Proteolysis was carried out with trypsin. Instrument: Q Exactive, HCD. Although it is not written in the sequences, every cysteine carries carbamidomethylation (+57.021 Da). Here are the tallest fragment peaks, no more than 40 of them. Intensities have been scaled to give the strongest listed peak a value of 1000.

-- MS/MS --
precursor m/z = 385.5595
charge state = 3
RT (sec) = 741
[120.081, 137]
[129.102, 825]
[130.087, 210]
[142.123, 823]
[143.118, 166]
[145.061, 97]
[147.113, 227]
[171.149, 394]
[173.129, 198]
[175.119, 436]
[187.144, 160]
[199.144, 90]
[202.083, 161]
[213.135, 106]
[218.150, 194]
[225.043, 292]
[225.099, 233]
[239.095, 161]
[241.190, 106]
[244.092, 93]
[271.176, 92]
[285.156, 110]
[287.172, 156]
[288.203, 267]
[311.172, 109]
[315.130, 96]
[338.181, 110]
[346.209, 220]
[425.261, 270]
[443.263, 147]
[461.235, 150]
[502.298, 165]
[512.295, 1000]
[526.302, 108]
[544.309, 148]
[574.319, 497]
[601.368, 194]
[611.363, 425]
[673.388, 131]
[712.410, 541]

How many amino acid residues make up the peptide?
11 residues.

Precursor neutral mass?
Neutral mass: 1153.657 Da; formula: (m/z − 1.00728) × 3.

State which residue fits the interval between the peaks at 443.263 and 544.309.
A residue mass of 101.048, that of threonine (T), matches the observed gap of 101.046.

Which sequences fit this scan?
* KSGGITVSHLR 99%

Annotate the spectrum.
y1	175.12
y2	288.20
y3	425.26
y3++	213.14
y4	512.30
y5	611.36
y6	712.41
b5	443.26
b6	544.31
y2-NH3	271.18
b6-H2O	526.30
int(SGG)	202.08
int(SHL)	338.18

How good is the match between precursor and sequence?
Expected m/z 385.5595; deviation -0.1 ppm.